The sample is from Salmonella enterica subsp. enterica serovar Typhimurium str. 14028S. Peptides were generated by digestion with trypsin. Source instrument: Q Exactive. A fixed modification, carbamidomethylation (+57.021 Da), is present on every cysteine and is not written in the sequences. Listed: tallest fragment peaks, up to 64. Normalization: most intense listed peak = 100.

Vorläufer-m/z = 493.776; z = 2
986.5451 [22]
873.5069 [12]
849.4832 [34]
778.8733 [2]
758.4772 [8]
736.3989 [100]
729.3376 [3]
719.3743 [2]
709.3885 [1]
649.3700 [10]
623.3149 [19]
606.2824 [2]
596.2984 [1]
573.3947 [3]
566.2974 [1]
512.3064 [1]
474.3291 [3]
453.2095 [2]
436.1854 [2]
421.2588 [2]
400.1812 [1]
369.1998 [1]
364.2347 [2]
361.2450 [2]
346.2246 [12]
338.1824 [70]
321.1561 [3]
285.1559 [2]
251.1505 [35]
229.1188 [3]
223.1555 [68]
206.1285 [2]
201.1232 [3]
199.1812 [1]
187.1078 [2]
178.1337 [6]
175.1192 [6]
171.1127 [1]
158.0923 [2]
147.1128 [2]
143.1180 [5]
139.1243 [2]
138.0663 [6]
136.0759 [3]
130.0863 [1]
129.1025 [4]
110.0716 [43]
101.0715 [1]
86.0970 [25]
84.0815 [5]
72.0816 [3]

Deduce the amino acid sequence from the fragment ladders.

The precursor m/z of 493.776 at charge 2+ translates to a neutral mass of 985.537 Da.

From a start of water plus a proton (19.018), the y ions read from the C-terminal end:
y1 175.1192: +156.1014 = R
y2 338.1824: +163.0632 = Y
y3 453.2095: +115.0271 = D
y4 566.2974: +113.0879 = L/I
y5 623.3149: +57.0175 = G
y6 736.3989: +113.0840 = L/I
y7 849.4832: +113.0843 = L/I
Whole peptide (MH+) minus the last y ion: 137.06 = H

b series, reading in from the N-terminus, initial value a proton (1.007):
b2 251.1505: +250.1432 = a gap consistent with H + L/I
b3 364.2347: +113.0842 = L/I
b4 421.2588: +57.0241 = G
b6 649.3700: +228.1112 = a gap consistent with D + L/I, or E + V, or M + P
Difference between MH+ less water and the last b ion: 319.16 = a gap consistent with R + Y

The matching sequence is HILGLDYR, which has a calculated mass of 985.535 Da. Telling L from I takes more than these masses.

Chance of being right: 99%
Fragment annotation: 86.0970 imm L/I; 110.0716 imm H; 136.0759 imm Y; 143.1180 int. LG-CO; 158.0923 y1-NH3; 171.1127 int. LG; 175.1192 y1; 201.1232 int. LD-CO; 223.1555 a2; 229.1188 int. LD; 251.1505 b2; 321.1561 y2-NH3; 338.1824 y2; 346.2246 b3-H2O; 364.2347 b3; 421.2588 b4; 436.1854 y3-NH3; 453.2095 y3; 566.2974 y4; 606.2824 y5-NH3; 623.3149 y5; 649.3700 b6; 719.3743 y6-NH3; 736.3989 y6; 849.4832 y7; 986.5451 p